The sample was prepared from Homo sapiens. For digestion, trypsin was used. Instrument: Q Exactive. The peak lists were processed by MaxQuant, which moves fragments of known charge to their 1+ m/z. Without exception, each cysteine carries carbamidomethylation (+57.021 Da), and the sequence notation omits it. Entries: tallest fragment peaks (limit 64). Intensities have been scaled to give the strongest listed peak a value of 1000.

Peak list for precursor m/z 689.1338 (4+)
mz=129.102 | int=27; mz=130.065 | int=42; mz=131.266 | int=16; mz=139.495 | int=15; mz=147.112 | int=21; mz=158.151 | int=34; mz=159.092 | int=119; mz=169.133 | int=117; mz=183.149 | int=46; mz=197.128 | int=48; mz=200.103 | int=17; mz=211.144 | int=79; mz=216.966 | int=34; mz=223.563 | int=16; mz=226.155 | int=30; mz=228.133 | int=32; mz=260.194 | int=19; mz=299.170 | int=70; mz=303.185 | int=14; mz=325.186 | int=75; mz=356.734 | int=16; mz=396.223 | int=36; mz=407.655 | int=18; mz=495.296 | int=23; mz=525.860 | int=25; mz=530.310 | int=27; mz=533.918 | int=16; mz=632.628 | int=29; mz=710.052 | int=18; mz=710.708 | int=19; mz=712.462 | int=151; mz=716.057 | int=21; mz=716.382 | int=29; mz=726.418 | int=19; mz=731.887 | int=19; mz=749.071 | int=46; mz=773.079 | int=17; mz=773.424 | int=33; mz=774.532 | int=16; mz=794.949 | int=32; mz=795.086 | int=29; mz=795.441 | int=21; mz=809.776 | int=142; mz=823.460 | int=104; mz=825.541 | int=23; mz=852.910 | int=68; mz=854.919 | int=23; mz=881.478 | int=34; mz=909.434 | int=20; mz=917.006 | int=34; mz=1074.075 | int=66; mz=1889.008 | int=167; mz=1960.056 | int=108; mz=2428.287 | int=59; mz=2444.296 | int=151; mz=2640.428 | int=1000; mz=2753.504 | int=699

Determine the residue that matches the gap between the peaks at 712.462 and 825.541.
Observed 113.079, residue mass 113.084, matched to leucine or isoleucine (L/I).

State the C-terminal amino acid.
K, that is, lysine.

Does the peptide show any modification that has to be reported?
No, none.

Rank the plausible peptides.
IPVQAVWAGWGHASENPKLPELLLK
Reliability: 0.99

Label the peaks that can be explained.
147.112 → y1+ +K
260.194 → y2+ +L
712.462 → y6+
356.734 → y6++
825.541 → y7+ +L
525.860 → y9++ +PK
726.418 → y13++
794.949 → y14++ +H
530.310 → y14+++
823.460 → y15++ +G
1889.008 → y17+ +GW
1960.056 → y18+ +A
716.057 → y19+++ +W
749.071 → y20+++ +V
2444.296 → y22+ +QA
2640.428 → y24+ +PV
211.144 → b2+ +IP
129.102 → y1-H2O+
183.149 → a2+
2753.504 → precursor+
169.133 → int PV-CO
197.128 → int PV
200.103 → int QA
226.155 → int PK
228.133 → int VQ
299.170 → int VQA
325.186 → int PVQ
396.223 → int PVQA
159.092 → immonium W

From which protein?
Acetyl-CoA carboxylase 1 (ACACA, Q13085), residues 200 to 224.